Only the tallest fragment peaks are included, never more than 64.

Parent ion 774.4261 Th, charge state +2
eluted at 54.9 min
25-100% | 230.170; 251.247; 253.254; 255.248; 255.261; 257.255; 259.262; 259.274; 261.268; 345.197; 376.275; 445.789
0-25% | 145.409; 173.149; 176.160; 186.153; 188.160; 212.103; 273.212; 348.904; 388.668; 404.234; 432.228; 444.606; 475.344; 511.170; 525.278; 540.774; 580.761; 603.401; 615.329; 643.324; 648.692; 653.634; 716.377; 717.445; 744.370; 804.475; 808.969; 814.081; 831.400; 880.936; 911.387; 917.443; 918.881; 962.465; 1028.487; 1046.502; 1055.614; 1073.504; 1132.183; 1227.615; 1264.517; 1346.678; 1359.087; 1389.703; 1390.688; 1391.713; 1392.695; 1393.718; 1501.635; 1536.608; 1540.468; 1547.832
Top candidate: [TMT6plex]-DSPNTSNQVK[TMT6plex], probability 0.99
Mods: a TMT 6/10/11-plex tag on the N-terminus and a TMT 6/10/11-plex tag on K10
Molecular formula: C59[13C]8H112N16[15N]2O23
Calculated monoisotopic mass: 1546.8357 Da
Explained intensity: 24%
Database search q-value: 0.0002
Observed mass: 1546.838 Da
Explained peaks:
* 376.275 = y1
* 475.344 = y2
* 603.401 = y3
* 717.445 = y4
* 804.475 = y5
* 345.197 = b1
* 432.228 = b2
* 643.324 = b4
* 744.370 = b5
* 831.400 = b6
* 1073.504 = b8
* 404.234 = a2
* 615.329 = a4
* 716.377 = a5
* 1547.832 = precursor
* 230.170 = cleaved tag

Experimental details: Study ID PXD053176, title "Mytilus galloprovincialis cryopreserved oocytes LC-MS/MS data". Sample from Mytilus galloprovincialis. Sample conditions: material: oocytes; multiplexed conditions: seawater control, DMSO 1.5 M, ethylene glycol 1.5 M, each cryoprotectant with flash freezing or monitored slow freezing; fraction: 3. The enzyme used for digestion was trypsin. Instrument used: LTQ Orbitrap Elite.